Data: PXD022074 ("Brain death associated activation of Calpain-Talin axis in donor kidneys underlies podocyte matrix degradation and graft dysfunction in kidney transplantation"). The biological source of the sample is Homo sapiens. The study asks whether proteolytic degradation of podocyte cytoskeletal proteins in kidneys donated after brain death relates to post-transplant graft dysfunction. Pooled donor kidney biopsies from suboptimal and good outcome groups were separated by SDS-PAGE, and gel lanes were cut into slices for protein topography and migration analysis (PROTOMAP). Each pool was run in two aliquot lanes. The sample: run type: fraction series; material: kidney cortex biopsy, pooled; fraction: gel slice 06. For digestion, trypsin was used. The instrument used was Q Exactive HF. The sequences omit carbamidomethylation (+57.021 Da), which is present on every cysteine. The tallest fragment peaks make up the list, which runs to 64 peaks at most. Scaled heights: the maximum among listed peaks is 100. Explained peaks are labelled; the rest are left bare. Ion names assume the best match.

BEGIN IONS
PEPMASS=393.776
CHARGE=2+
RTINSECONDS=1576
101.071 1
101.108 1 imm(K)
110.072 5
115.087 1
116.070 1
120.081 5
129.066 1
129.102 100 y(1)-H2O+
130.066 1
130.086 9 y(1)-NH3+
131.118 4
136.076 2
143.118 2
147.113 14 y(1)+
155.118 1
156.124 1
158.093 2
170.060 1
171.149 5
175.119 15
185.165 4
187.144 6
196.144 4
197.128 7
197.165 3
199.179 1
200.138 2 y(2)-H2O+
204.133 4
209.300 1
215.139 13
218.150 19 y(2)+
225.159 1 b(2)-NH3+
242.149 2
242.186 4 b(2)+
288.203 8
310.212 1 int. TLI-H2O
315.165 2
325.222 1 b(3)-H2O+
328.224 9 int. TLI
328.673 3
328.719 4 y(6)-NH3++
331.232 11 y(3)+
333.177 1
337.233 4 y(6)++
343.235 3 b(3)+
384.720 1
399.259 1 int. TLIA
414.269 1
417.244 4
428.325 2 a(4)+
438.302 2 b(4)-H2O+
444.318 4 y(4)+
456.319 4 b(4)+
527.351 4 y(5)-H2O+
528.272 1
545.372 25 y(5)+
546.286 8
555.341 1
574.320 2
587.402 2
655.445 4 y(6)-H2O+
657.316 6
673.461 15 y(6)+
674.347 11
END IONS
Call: IKTLIAK
Certainty: near certain
Close rivals: n/a
Mods: none
Molecular formula: C37H71N9O9
Explained intensity: 63%
Cleavages seen: 6 of 6
Neutral mass: 785.537 Da